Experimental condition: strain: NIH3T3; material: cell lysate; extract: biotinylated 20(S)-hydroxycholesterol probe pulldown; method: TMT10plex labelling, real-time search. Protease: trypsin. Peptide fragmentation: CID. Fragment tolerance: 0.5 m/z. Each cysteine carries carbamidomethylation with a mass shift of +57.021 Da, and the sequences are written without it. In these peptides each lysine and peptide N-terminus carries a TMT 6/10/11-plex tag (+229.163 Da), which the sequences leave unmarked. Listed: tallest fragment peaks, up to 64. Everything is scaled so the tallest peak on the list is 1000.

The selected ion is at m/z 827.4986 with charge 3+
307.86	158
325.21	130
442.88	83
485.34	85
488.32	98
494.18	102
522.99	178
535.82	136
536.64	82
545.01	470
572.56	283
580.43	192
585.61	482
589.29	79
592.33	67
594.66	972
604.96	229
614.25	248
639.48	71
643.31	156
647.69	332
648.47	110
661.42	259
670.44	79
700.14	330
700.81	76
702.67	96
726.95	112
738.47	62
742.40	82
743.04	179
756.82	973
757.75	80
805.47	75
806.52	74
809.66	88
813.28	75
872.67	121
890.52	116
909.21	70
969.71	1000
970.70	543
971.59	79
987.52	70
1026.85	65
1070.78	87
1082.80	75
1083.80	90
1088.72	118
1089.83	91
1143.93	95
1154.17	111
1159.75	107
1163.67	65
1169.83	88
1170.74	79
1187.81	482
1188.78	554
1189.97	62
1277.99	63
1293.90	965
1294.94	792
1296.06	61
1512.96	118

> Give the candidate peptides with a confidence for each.
LRDPYITVPNLPGILTSLIR [confident]

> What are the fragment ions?
307.86 -> b3^2+, 485.34 -> y9^2+ or b6-H2O^2+, 488.32 -> y4, 545.01 -> b7^2+, 594.66 -> b8^2+, 643.31 -> b9^2+, 647.69 -> y12^2+, 700.14 -> b10^2+, 702.67 -> y6, 738.47 -> y14-H2O^2+, 756.82 -> b11^2+, 872.67 -> y8, 969.71 -> y9, 970.70 -> y9 13C, 1070.78 -> b7-H2O, 1082.80 -> y10, 1088.72 -> b7, 1089.83 -> b7 13C, 1154.17 -> b19^2+, 1159.75 -> a8, 1169.83 -> b8-H2O, 1187.81 -> b8, 1293.90 -> y12, 1294.94 -> y12 13C